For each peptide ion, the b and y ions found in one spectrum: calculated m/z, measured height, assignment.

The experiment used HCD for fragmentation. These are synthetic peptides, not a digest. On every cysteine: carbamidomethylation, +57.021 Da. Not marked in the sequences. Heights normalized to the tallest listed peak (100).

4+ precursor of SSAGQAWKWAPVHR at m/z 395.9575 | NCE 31
156.593 2 y2++
175.071 18 b2
175.119 24 y1
246.108 1 b3
254.653 30 y4++
290.172 4 y5++
312.178 26 y2
384.214 1 y9+++
411.246 21 y3
447.259 9 y7++
508.299 100 y4
540.299 4 y8++
575.817 7 y9++
579.336 35 y5
639.846 1 y10++
668.357 12 y11++
703.876 1 y12++
765.415 47 y6
893.510 11 y7
1079.590 3 y8
1150.627 1 y9

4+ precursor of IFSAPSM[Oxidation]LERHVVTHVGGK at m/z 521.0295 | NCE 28
131.081 11 y3++
147.113 3 y1
261.156 20 y3
261.160 20 b2
348.192 3 b3
360.224 3 y4
398.737 1 y8++
497.283 1 y5
522.612 1 y14+++
545.317 1 y10++
554.963 100 y15+++
578.642 16 y16+++
598.331 5 y6
607.653 57 y17+++
607.654 57 b16+++
609.839 3 y11++
643.322 1 b11++
656.676 21 y18+++
666.381 4 y12++
697.399 10 y7
739.898 3 y13++
783.414 8 y14++
831.941 40 y15++
867.459 7 y16++
910.975 5 y17++
910.977 5 b16++

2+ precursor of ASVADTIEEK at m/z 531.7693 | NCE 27
147.113 7 y1
159.076 22 b2
258.145 17 b3
276.155 6 y2
329.182 10 b4
405.198 9 y3
444.209 3 b5
452.735 22 y8++
496.251 2 y9++
518.282 5 y4
619.330 17 y5
734.357 50 y6
787.383 4 b8
805.394 100 y7
904.462 30 y8
991.494 5 y9

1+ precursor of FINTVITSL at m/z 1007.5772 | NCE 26
219.134 2 y2
261.160 9 b2
320.182 5 y3
375.203 21 b3
433.266 7 y4
476.250 53 b4
532.334 3 y5
575.319 100 b5
633.382 2 y6
688.403 44 b6
747.425 3 y7
789.451 20 b7
876.483 9 b8

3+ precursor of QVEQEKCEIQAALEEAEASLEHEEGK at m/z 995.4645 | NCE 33
147.113 14 y1
204.134 28 y2
228.134 42 b2
357.177 21 b3
462.219 31 y4
599.278 91 y5
600.281 36 y11++
614.278 24 b5
664.802 28 y12++
672.317 49 b11++
707.835 16 b12++
728.321 48 y6
729.323 23 y13++
841.405 36 y7
928.437 72 y8
999.474 100 y9
1128.517 74 y10
1199.554 53 y11
1328.596 54 y12
1457.639 47 y13
1570.723 32 y14

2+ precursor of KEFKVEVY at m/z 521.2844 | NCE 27
182.081 92 y1
258.145 7 b2
281.150 37 y2
381.213 15 b6++
405.213 21 b3
410.192 3 y3
430.747 100 b7++
509.261 4 y4
533.308 11 b4
632.377 24 b5
637.356 9 y5
761.419 45 b6
784.424 43 y6
860.488 56 b7
913.467 54 y7

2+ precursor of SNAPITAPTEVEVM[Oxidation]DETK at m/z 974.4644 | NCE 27
147.113 1 y1
202.082 11 b2
248.160 2 y2
273.119 11 b3
370.172 7 b4
377.203 1 y3
483.256 6 b5
492.230 2 y4
584.304 6 b6
639.265 6 y5
647.298 8 y11++
655.341 20 b7
682.816 3 y12++
733.340 1 y13++
738.334 5 y6
752.394 1 b8
789.882 1 y14++
838.408 57 y15++
867.376 7 y7
873.927 12 y16++
966.445 5 y8
982.484 1 b10
1081.552 1 b11
1095.487 2 y9
1196.535 2 y10
1293.588 100 y11
1309.663 1 b13
1364.625 23 y12
1465.673 25 y13
1578.757 4 y14
1675.809 8 y15
1746.847 1 y16

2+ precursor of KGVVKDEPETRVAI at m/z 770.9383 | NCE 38
132.102 2 y1
186.124 16 b2
203.139 2 y2
285.192 48 b3
384.261 39 b4
458.309 3 y4
512.355 10 b5
559.356 46 y5
579.312 10 y10++
620.338 6 b11++
628.846 3 y11++
688.399 5 y6
705.391 4 b13++
706.891 3 y13++
756.425 6 b7
785.452 100 y7
914.494 76 y8
1029.521 69 y9
1157.616 54 y10
1256.684 23 y11
1412.774 4 y13

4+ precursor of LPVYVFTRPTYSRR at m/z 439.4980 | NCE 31
175.119 23 y1
211.144 6 b2
260.477 1 y6+++
310.213 1 b3
331.220 1 y2
346.193 1 y8+++
390.212 4 y6++
395.216 4 y9+++
418.252 1 y3
428.239 14 y10+++
468.262 2 y7++
473.276 1 b4
482.593 100 y11+++
515.616 41 y12+++
518.786 8 y8++
547.967 21 y13+++
581.315 1 y4
592.320 47 y9++
641.854 44 y10++
723.386 50 y11++
772.920 11 y12++
779.416 2 y6

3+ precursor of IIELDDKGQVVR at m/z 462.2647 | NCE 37
175.119 32 y1
227.175 14 b2
274.187 12 y2
343.719 18 y6++
373.256 14 y3
401.233 22 y7++
458.746 17 y8++
501.314 12 y4
515.288 14 y9++
558.336 100 y5
579.809 8 y10++
636.351 2 y11++
686.431 32 y6
801.458 19 y7
916.485 26 y8
1012.531 1 b9
1029.569 7 y9
1158.611 2 y10

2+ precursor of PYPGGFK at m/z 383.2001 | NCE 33
147.113 16 y1
253.142 9 y5++
261.123 13 b2
294.181 12 y2
351.203 14 y3
408.224 25 y4
505.277 100 y5
668.340 14 y6

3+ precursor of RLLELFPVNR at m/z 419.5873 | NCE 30
175.119 8 y1
243.145 30 y4++
270.192 1 b2
289.162 8 y2
316.679 1 y5++
383.277 5 b3
388.230 16 y3
485.283 100 y4
512.319 53 b4
625.403 62 b5
632.352 7 y5
772.472 10 b6

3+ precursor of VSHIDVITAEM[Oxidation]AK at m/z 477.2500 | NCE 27
147.113 4 y1
187.108 1 b2
218.150 2 y2
276.642 3 b5++
283.136 4 y5++
324.167 6 b3
326.177 1 b6++
333.660 14 y6++
365.185 7 y3
390.202 1 y7++
433.243 3 b8++
437.251 6 b4
494.228 25 y4
552.278 38 b5
565.265 40 y5
651.346 96 b6
666.313 100 y6
764.430 13 b7
779.397 3 y7
865.478 1 b8

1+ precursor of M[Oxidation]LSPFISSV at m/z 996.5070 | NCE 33
205.118 8 y2
261.127 100 b2
292.150 5 y3
348.159 58 b3
405.234 7 y4
552.303 2 y5
592.280 20 b5
649.356 33 y6
705.364 9 b6
736.388 4 y7
792.396 1 b7